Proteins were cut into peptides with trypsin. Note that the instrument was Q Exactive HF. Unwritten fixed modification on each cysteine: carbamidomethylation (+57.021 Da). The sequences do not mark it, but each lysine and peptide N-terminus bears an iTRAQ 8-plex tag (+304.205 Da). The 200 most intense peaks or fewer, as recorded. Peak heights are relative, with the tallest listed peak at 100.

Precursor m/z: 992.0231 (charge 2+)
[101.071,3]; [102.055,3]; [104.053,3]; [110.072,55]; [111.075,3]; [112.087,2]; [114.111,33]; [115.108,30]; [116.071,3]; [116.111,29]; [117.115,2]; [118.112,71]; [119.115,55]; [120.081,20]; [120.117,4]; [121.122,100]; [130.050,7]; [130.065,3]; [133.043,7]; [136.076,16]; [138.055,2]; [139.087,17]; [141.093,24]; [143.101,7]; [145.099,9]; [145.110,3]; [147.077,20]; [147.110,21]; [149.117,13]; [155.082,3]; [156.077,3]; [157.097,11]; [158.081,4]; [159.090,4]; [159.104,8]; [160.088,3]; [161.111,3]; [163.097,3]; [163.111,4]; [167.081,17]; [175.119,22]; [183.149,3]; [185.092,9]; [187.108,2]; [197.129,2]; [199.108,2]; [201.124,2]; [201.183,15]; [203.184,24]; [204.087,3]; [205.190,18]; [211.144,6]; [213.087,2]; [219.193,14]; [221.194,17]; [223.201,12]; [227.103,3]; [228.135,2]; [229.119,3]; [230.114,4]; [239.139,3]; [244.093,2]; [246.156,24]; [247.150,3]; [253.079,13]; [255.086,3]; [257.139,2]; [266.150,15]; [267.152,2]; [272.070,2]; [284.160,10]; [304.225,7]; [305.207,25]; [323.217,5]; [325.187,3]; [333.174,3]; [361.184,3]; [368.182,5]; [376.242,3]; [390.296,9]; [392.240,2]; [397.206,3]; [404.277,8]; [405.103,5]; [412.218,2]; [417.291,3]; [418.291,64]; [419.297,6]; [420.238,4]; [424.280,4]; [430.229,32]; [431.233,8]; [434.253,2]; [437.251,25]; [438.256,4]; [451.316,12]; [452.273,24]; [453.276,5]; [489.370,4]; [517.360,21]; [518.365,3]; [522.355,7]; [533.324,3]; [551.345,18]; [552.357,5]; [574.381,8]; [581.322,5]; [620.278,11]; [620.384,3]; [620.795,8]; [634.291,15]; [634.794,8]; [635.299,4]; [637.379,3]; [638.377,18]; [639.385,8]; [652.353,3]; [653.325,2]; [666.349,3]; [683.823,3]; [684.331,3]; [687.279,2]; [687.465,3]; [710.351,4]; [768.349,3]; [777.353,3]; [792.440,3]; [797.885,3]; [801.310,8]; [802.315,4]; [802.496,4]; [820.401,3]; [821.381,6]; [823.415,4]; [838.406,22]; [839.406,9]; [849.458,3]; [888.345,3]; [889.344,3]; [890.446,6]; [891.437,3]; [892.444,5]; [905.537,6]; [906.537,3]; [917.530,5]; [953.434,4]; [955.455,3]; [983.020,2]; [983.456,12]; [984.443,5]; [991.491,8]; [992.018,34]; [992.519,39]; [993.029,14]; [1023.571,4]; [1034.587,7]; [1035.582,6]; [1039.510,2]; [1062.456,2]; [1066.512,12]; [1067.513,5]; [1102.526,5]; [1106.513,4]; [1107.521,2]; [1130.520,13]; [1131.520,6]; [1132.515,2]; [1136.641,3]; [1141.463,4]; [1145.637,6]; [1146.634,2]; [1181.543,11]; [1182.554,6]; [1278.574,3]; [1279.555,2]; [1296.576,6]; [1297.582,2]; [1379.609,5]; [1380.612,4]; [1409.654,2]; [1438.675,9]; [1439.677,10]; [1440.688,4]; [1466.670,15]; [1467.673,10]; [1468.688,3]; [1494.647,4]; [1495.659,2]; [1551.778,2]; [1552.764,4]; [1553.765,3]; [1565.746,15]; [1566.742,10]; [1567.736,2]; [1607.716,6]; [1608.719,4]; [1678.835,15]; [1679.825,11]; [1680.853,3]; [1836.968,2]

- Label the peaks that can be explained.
  101.071 [Q immonium], 112.087 [R-NH3 immonium], 114.111 [reporter ion], 115.108 [reporter ion], 116.111 [reporter ion], 117.115 [reporter ion], 118.112 [reporter ion], 119.115 [reporter ion], 120.117 [reporter ion], 121.122 [reporter ion], 136.076 [Y immonium], 175.119 [y1], 390.296 [a1], 418.291 [b1], 419.297 [b1 isotope], 437.251 [y3], 438.256 [y3 isotope], 489.370 [a2], 517.360 [b2], 518.365 [b2 isotope], 574.381 [b3], 653.325 [y5], 687.465 [b4], 710.351 [y6], 802.496 [b5], 820.401 [y7-H2O], 821.381 [y7-NH3], 838.406 [y7], 839.406 [y7 isotope], 917.530 [b6], 953.434 [y8], 983.020 [precursor-H2O++], 992.018 [precursor++], 992.519 [precursor++ isotope], 993.029 [precursor++ 2nd isotope], 1066.512 [y9], 1067.513 [y9 isotope], 1145.637 [b8], 1146.634 [b8 isotope], 1181.543 [y10], 1182.554 [y10 isotope], 1278.574 [y11-H2O], 1279.555 [y11-NH3], 1296.576 [y11], 1297.582 [y11 isotope], 1409.654 [y12], 1466.670 [y13], 1467.673 [y13 isotope], 1468.688 [y13 2nd isotope], 1565.746 [y14], 1566.742 [y14 isotope], 1567.736 [y14 2nd isotope]

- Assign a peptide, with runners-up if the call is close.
  LVGLN[+0.9840]DLN[+0.9840]QGTDYVR - almost certain, 99%

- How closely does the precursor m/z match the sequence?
  The error is +2.7 ppm, given a calculated m/z of 992.0204.